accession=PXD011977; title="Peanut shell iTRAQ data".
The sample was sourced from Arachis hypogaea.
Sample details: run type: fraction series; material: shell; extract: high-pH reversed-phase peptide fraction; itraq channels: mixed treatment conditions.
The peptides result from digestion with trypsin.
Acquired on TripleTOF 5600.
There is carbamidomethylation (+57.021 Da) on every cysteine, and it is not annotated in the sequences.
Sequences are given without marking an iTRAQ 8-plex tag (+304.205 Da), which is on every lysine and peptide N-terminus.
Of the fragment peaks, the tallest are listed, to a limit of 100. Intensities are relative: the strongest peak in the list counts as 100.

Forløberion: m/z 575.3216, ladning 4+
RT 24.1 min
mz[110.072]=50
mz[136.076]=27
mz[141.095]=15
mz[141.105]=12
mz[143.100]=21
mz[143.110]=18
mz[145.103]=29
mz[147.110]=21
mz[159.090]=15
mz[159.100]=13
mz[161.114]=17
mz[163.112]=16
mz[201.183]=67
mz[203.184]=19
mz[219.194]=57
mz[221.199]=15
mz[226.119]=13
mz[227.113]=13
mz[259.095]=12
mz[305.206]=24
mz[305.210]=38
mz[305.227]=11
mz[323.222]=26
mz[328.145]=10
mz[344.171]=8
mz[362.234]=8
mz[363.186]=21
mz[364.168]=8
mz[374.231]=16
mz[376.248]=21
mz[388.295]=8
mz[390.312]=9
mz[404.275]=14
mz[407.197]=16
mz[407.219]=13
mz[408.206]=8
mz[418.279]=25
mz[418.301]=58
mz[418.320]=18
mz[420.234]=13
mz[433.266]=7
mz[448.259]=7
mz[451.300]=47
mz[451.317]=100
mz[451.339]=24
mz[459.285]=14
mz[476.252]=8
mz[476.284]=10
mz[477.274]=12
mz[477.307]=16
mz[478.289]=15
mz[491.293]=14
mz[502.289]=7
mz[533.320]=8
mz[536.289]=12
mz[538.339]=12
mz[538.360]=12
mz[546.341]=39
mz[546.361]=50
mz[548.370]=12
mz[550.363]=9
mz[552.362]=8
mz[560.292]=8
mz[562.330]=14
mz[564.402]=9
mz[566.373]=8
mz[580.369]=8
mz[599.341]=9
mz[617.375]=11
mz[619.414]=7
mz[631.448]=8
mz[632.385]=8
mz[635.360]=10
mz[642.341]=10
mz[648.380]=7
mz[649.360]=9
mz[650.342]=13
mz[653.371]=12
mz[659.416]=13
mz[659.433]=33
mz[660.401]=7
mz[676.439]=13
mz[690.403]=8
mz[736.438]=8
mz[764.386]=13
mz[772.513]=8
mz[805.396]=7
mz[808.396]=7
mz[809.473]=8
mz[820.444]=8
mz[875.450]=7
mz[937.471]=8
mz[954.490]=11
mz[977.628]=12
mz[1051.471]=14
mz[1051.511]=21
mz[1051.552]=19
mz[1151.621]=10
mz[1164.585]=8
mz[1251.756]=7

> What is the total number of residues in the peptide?
Its length is 15 residues.

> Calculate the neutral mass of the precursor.
2297.257 Da [(m/z − 1.00728) × 4].

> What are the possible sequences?
IQLIPQHLPEGDDSK
Certainty: 0.99

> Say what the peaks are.
451.317 (y1), 538.360 (y2), 653.371 (y3), 1051.511 (y7), 1164.585 (y8), 820.444 (y12 2+), 418.301 (b1), 546.361 (b2), 659.433 (b3), 772.513 (b4), 635.360 (y3-H2O), 808.396 (y5-NH3), 642.341 (y9-H2O 2+), 631.448 (a3), 110.072 (Imm-H), 305.210 (intact tag)

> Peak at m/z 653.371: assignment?
Ion: y3. m/z: 653.371. Corresponds to the last 3 residues (DSK), charge 1+.

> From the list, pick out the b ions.
b1, b2, b3 and b4.

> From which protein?
K Homology domain-containing protein (Ahy_A05g024797, A0A445D6N7), residues 330 to 344 (shared; other genes: 1).

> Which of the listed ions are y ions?
y1, y2, y3, y7, y8 and y12.